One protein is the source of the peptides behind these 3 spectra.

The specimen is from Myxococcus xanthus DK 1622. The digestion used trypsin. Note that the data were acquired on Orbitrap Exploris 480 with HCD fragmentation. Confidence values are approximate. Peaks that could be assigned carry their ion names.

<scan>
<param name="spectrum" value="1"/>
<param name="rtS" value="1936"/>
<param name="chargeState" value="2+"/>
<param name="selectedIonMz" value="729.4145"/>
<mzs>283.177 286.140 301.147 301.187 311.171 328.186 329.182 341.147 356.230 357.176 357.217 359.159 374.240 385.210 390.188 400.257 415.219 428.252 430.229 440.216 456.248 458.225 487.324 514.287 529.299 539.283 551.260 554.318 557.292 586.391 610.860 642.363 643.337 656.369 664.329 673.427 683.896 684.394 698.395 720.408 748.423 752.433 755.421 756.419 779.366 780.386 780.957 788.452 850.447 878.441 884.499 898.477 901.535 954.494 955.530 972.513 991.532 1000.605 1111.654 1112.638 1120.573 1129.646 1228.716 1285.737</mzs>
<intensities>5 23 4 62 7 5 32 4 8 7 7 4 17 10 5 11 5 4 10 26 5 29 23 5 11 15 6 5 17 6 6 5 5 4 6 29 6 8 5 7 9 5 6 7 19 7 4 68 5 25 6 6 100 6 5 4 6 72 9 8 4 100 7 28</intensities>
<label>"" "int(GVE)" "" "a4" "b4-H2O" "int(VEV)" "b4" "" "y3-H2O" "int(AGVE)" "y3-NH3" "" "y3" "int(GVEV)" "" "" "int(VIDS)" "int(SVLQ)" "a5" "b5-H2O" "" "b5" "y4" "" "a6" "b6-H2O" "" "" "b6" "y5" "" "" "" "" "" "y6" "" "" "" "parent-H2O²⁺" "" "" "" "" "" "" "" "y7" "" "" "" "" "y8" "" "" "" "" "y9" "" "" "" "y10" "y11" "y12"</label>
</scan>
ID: TAGVEVIDSVLQVK
Est. probability: 0.99

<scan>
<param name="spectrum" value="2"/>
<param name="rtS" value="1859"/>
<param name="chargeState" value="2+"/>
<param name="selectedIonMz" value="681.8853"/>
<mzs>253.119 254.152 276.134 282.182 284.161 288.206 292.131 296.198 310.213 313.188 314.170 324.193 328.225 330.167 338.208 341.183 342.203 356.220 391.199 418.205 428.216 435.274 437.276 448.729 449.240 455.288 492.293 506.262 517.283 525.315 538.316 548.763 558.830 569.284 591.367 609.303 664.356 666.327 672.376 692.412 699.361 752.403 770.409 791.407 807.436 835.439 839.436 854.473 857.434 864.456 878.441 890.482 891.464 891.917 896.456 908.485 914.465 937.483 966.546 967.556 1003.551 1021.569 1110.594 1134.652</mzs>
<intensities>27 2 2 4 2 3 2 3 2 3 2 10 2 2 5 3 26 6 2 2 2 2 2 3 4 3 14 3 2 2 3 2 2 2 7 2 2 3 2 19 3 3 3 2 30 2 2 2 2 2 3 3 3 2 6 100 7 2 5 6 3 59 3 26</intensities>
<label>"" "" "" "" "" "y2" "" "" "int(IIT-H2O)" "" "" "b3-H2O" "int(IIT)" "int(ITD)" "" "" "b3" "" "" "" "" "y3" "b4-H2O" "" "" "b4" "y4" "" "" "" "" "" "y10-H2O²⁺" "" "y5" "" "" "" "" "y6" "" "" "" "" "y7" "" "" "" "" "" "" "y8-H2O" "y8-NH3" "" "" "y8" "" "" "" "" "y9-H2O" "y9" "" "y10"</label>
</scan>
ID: EVIITDTVGFIR
Est. probability: 0.99

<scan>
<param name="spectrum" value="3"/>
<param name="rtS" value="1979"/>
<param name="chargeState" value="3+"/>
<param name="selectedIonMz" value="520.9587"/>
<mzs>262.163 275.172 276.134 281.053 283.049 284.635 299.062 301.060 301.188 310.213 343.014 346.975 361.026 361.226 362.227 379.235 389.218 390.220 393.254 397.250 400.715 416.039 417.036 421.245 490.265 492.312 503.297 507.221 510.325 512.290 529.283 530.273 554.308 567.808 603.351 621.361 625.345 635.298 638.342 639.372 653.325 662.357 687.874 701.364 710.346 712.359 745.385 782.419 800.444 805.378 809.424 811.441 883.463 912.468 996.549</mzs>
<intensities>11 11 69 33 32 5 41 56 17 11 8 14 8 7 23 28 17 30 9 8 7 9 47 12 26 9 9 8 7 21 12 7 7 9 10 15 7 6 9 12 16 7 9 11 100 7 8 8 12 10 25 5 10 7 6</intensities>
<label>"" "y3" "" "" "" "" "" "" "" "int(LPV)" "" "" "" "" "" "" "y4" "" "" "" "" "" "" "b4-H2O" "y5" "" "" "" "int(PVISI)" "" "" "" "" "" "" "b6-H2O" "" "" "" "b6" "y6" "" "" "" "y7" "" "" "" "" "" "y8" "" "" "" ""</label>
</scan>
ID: ELPVISIVGYTNAGK
Est. probability: 0.99

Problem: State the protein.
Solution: GTPase HflX (hflX, Q1DCL0).

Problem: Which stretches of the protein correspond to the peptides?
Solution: TAGVEVIDSVLQVK (216-229), ELPVISIVGYTNAGK (376-390), EVIITDTVGFIR (426-437).

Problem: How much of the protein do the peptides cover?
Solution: Residues covered: 41; residues in the protein: 550; coverage: 7%.